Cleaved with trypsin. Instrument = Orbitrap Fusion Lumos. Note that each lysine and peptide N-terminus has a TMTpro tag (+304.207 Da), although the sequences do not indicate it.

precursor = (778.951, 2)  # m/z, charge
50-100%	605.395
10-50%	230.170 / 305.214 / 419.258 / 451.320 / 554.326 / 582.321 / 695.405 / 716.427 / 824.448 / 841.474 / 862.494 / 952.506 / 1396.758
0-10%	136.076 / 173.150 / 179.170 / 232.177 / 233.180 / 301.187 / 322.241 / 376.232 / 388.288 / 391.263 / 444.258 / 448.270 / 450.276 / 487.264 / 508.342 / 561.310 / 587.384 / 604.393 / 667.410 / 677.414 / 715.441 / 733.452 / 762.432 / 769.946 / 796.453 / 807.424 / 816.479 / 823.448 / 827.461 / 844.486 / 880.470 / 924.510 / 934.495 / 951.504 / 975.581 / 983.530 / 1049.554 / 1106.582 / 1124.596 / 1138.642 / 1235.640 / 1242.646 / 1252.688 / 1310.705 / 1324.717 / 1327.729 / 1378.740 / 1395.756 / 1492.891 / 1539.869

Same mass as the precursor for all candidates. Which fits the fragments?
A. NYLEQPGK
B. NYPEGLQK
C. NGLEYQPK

Option A. How many b and y ions does each candidate match? 14 for A, 6 for B and 4 for C.

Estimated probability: 99%
Fragment assignments: 136.076 is imm Y, 305.214 is cleaved tag, 391.263 is a1, 419.258 is b1, 451.320 is y1, 508.342 is y2, 554.326 is a2, 561.310 is y7-17^2, 582.321 is b2, 587.384 is y3-18, 605.395 is y3, 667.410 is a3, 695.405 is b3, 715.441 is y4-18, 716.427 is y4-17, 733.452 is y4, 769.946 is p-18^2, 796.453 is a4, 807.424 is b4-17, 824.448 is b4, 844.486 is y5-18, 862.494 is y5, 924.510 is a5, 934.495 is b5-18, 952.506 is b5, 975.581 is y6, 1049.554 is b6, 1106.582 is b7, 1138.642 is y7